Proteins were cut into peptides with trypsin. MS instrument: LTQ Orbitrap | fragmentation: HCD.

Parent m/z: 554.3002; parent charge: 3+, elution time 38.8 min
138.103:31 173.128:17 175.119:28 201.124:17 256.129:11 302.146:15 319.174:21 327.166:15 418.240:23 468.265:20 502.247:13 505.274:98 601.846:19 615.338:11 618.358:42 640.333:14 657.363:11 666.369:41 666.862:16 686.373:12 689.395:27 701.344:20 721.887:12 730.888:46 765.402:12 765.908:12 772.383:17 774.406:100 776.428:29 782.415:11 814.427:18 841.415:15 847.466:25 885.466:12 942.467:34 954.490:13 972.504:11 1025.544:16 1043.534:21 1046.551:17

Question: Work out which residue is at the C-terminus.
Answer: Arginine, i.e. R.

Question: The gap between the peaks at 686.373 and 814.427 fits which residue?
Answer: Delta = 128.054; match: glutamine (Q) (residue mass 128.059).

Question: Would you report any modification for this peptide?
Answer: Yes, this peptide carries dimethylation on K5.

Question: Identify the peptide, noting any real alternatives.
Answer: LSEEK[+28.0313]AQASAISVGSR - probable

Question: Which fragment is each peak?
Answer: a_2 173.128 | y_1 175.119 | b_2 201.124 | y_3-17 302.146 | y_3 319.174 | y_4 418.240 | y_5 505.274 | y_12(2+) 601.846 | b_5 615.338 | y_6 618.358 | y_13-18(2+) 657.363 | y_13(2+) 666.369 | b_6 686.373 | y_7 689.395 | y_14-18(2+) 721.887 | y_14(2+) 730.888 | y_15-18(2+) 765.402 | y_15-18(2+)+i 765.908 | y_15(2+) 774.406 | y_8 776.428 | b_7 814.427 | y_9 847.466 | b_8 885.466 | b_9-18 954.490 | b_9 972.504 | b_10 1043.534 | y_11 1046.551

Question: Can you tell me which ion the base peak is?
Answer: m/z 774.406 is due to y_15(2+), that is, the last 15 residues (SEEKAQASAISVGSR), charge 2+.

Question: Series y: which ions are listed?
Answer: y1, y3, y4, y5, y6, y7, y8, y9, y11, y12, y13, y14 and y15.

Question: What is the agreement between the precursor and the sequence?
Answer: The theoretical value, m/z 554.3003, yields a relative error of -0.2 ppm.